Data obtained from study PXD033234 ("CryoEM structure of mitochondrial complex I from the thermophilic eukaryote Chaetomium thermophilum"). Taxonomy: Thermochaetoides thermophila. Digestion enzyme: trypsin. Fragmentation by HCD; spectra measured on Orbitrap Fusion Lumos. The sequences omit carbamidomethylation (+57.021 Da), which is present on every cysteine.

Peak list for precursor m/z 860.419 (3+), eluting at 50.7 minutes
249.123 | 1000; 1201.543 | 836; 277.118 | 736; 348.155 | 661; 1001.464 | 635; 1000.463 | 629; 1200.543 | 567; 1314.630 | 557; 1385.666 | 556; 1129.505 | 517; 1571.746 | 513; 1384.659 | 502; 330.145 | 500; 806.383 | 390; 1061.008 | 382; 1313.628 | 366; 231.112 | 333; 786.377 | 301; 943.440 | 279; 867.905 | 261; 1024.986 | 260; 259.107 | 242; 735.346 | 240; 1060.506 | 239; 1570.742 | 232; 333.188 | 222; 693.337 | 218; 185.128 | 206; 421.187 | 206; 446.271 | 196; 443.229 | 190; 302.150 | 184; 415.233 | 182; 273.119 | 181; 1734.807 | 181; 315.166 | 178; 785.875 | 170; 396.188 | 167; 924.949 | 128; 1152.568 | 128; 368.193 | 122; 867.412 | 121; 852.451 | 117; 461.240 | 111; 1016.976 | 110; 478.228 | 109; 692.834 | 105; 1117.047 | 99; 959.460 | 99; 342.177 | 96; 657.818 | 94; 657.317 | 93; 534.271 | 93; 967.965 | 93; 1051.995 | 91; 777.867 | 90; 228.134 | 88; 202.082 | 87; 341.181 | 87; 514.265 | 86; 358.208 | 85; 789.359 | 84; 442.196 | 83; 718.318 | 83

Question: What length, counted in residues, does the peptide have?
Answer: 23 amino acid residues.

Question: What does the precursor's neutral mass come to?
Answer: It is 2578.235 Da, since (m/z − 1.00728) × 3 gives that value.

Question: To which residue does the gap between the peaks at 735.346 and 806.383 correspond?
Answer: Gap: 71.037 | Match: alanine (A) | Residue mass: 71.037

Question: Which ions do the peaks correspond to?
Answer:
m/z 333.188: y_3 +SAR
m/z 446.271: y_4 +I
m/z 735.346: y_6 +CE
m/z 806.383: y_7 +A
m/z 943.440: y_8 +H
m/z 1000.463: y_9 +G
m/z 1129.505: y_10 +E
m/z 1200.543: y_11 +A
m/z 1313.628: y_12 +L
m/z 657.317: y_12++
m/z 1384.659: y_13 +A
m/z 692.834: y_13++
m/z 1570.742: y_14 +W
m/z 785.875: y_14++
m/z 867.412: y_15++ +Y
m/z 277.118: b_2 +EF
m/z 348.155: b_3 +A
m/z 461.240: b_4 +L
m/z 718.318: y_6-NH3
m/z 789.359: y_7-NH3
m/z 259.107: b_2-H2O
m/z 330.145: b_3-H2O
m/z 443.229: b_4-H2O
m/z 514.265: b_5-H2O
m/z 249.123: a_2
m/z 185.128: int. AL
m/z 202.082: int. NS
m/z 273.119: int. ANS
m/z 315.166: int. NSL
m/z 421.187: int. YWA
m/z 478.228: int. NSLY
m/z 534.271: int. LYWA
m/z 657.818: y_12++ isotope
m/z 786.377: y_14++ isotope
m/z 1001.464: y_9 isotope
m/z 1201.543: y_11 isotope
m/z 1314.630: y_12 isotope
m/z 1385.666: y_13 isotope

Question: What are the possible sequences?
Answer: EFALANSLYWALAEGHACEISAR
Estimated confidence: 99%
Also possible: none in contention

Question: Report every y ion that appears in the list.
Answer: y3, y4, y6, y7, y8, y9, y10, y11, y12, y13, y14 and y15.

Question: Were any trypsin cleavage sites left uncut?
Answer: No missed cleavages.

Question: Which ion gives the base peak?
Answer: The ion observed at m/z 249.123 is a_2. It represents the first 2 residues (EF), charge 1+, minus CO.

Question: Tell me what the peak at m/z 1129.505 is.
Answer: m/z 1129.505 is labelled y_10, which refers to the last 10 residues (EGHACEISAR), charge 1+.